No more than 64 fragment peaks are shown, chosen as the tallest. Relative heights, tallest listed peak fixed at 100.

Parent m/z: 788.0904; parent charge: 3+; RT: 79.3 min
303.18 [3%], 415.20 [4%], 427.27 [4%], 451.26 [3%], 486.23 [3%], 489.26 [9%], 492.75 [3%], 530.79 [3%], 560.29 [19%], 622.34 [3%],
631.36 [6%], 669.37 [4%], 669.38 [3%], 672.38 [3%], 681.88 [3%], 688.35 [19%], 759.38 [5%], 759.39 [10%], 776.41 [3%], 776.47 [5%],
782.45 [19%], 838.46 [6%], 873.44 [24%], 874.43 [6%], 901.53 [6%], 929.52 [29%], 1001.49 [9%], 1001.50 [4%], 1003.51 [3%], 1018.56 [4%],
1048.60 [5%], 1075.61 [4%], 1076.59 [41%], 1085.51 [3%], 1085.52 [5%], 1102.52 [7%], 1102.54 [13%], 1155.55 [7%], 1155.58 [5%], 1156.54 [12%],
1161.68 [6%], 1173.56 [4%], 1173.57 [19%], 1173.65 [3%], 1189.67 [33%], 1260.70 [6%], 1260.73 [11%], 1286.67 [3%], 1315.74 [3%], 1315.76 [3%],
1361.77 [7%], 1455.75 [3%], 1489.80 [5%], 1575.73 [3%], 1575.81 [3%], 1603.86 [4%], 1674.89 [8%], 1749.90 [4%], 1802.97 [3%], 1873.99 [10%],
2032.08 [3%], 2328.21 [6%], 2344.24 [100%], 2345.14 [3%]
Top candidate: K(+57.02)IQNQLFFIATQNAQAWQR
Confidence in the match: 0.70
Precursor neutral mass: 2361.249 Da
What each peak is: 303.18 [y2] | 415.20 [int(ATQN)] | 427.27 [b3] | 489.26 [y3] | 560.29 [y4] | 669.37 [b5] | 672.38 [b11-H2O 2+] | 688.35 [y5] | 759.39 [y6] | 782.45 [b6] | 873.44 [y7] | 901.53 [a7] | 929.52 [b7] | 1001.49 [y8] | 1048.60 [a8] | 1076.59 [b8] | 1085.51 [y9-NH3] | 1102.54 [y9] | 1155.58 [y10-H2O] | 1156.54 [y10-NH3] | 1161.68 [a9] | 1173.57 [y10] | 1189.67 [b9] | 1260.70 [b10] | 1286.67 [y11] | 1361.77 [b11] | 1489.80 [b12] | 1603.86 [b13] | 1674.89 [b14] | 1802.97 [b15] | 1873.99 [b16]

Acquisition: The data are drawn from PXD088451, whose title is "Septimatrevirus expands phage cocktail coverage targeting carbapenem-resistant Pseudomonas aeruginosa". The protease used was trypsin. The peptides were measured on timsTOF HT.